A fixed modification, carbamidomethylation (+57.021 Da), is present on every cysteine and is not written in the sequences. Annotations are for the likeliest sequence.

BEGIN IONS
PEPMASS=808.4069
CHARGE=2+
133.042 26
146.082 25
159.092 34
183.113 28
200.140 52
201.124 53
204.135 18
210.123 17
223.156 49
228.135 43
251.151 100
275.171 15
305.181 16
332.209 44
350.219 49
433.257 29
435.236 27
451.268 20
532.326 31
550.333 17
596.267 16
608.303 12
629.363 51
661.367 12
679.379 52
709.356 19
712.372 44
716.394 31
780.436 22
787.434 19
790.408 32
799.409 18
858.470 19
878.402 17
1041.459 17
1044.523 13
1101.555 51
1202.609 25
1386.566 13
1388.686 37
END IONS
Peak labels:
200.14  a2
629.36  y6
1101.56  y12
228.14  b2
1388.69  y14
159.09  immonium W
716.39  y7
1202.61  y13
858.47  y9
787.43  y8
799.41  precursor-H2O²⁺
210.12  b2-H2O
275.17  y2
1044.52  y11
Sequence: QVWTGGEAASPSAVQK
Confidence in the match: 99%
Next best: none close
Formula: C70H110N20O24
Calculated mass: 1614.8002 Da
Intensity explained: 35%
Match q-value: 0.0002
Protein: Tyrocidine synthase 3 (tycC3, A0ABY3YY77)
Neutral mass: 1614.799 Da
Order not shown by the fragments: Q1-V2, G6-E7, P11-V14, Q15-K16

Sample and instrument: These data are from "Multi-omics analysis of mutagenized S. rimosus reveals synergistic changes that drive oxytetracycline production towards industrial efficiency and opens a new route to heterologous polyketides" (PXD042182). Source species: Streptomyces rimosus subsp. rimosus. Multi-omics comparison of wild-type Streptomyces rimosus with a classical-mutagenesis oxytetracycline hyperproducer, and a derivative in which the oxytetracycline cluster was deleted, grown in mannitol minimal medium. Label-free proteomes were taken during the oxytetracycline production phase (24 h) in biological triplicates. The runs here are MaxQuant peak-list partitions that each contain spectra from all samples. Sample conditions: material: cells. Digestion was done with trypsin. Data were collected on Q Exactive HF. Processing: isotope clusters collapsed and converted to charge 1; other peaks left as measured.